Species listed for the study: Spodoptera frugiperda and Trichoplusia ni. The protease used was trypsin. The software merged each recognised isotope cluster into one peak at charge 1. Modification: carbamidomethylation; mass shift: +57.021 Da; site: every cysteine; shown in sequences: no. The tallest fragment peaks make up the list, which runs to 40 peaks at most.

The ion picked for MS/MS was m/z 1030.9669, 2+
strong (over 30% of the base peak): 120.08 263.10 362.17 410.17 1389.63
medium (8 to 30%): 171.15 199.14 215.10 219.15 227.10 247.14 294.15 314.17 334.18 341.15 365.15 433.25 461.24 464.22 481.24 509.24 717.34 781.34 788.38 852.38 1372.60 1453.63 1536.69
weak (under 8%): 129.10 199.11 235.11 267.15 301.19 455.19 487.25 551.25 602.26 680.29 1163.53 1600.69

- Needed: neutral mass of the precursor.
  With 1.00728 as the proton mass, (m/z − 1.00728) × 2 = 2059.919 Da.

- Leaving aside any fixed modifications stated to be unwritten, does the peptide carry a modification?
  Yes. Reportable: oxidation on M16.

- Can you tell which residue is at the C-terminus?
  Lysine, written K.

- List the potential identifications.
  FDVVFPENNFATEEQM(ox)K (secure, 99%)

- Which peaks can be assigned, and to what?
  120.08 immonium F; 129.10 y1-H2O; 171.15 int VV-CO; 199.11 int PE-CO; 199.14 int VV; 215.10 int DV; 219.15 int VF-CO; 227.10 int PE; 235.11 a2; 247.14 int VF; 263.10 b2; 294.15 y2; 314.17 int DVV; 334.18 a3; 341.15 int PEN; 362.17 b3; 433.25 a4; 455.19 int PENN; 461.24 b4; 487.25 y4-CH4SO; 551.25 y4; 602.26 int PENNF; 680.29 y5; 717.34 y6-CH4SO; 781.34 y6; 788.38 y7-CH4SO; 852.38 y7; 1163.53 y10-CH4SO; 1389.63 y12-CH4SO; 1453.63 y12; 1536.69 y13-CH4SO; 1600.69 y13

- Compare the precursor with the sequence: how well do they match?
  Calculated m/z 1030.9671 implies an error of -0.2 ppm.

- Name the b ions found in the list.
  b2, b3 and b4.

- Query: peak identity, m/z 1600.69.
  m/z 1600.69, ion y13, the last 13 residues (FPENNFATEEQMK), charge 1+.